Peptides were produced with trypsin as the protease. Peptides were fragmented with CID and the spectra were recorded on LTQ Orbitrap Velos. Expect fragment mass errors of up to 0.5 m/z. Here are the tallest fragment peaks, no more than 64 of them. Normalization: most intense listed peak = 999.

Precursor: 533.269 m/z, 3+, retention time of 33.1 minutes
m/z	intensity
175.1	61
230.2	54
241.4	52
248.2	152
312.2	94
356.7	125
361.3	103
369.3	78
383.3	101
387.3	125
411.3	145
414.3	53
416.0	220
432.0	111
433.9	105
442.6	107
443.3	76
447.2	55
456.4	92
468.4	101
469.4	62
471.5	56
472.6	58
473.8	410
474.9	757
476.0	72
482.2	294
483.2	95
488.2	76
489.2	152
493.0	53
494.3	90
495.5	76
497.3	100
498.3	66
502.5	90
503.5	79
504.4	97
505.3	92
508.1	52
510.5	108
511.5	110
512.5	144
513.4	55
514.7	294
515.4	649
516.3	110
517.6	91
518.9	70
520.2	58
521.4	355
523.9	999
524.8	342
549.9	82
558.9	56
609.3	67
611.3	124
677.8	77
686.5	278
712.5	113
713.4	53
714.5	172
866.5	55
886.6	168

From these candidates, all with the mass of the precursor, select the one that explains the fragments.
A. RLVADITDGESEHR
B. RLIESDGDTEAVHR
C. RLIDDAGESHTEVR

Best fit: B

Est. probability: 99%
Ion assignments: y1 = 175.1 | y2 = 312.2 | y3 = 411.3 | y4 = 482.2 | y5 = 611.3 | y6²⁺ = 356.7 | y7²⁺ = 414.3 | y8²⁺ = 442.6 | b3 = 383.3 | b4 = 512.5 | b6 = 714.5 | b8 = 886.6 | b10²⁺ = 558.9 | y8-H2O²⁺ = 433.9 | b10-H2O²⁺ = 549.9 | b9²⁺ or b4-H2O = 494.3 | y6 or b13²⁺ = 712.5 | y4+i = 483.2 | b4+i = 513.4